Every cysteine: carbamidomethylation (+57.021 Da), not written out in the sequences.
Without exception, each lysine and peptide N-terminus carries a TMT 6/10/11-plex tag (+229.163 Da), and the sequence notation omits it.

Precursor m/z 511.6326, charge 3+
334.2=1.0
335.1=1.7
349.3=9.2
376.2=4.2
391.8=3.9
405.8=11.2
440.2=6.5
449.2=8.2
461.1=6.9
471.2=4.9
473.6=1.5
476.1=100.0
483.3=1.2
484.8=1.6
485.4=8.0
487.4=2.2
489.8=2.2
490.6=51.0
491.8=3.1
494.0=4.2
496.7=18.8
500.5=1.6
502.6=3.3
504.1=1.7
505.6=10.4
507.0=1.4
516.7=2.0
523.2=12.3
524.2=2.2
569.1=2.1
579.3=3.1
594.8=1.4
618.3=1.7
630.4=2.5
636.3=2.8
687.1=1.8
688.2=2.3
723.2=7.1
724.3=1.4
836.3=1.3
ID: DSHQISIFK
Conf.: 99%
Runners-up: none
Modifications: only the fixed ones | Calculated mass: 1531.8764 Da | Mass error: -0.3 ppm | From protein: Unconventional myosin-Vb (Myo5b, P21271) | Observed mass: 1531.876 Da | Residues the ladder does not order: D1-H3
Fragment assignments:
m/z 349.3: b_4^2
m/z 376.2: y_1
m/z 405.8: b_5^2
m/z 449.2: b_6^2
m/z 496.7: b_7-18^2
m/z 523.2: y_2
m/z 524.2: y_2 isotope
m/z 569.1: b_3
m/z 579.3: b_8^2
m/z 636.3: y_3
m/z 723.2: y_4
m/z 724.3: y_4 isotope

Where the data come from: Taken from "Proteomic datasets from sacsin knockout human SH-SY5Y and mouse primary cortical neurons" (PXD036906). The sample originates from Mus musculus. The digestion used trypsin. Fragment ions were generated by CID. The fragment scans are low resolution (about ±0.5 m/z).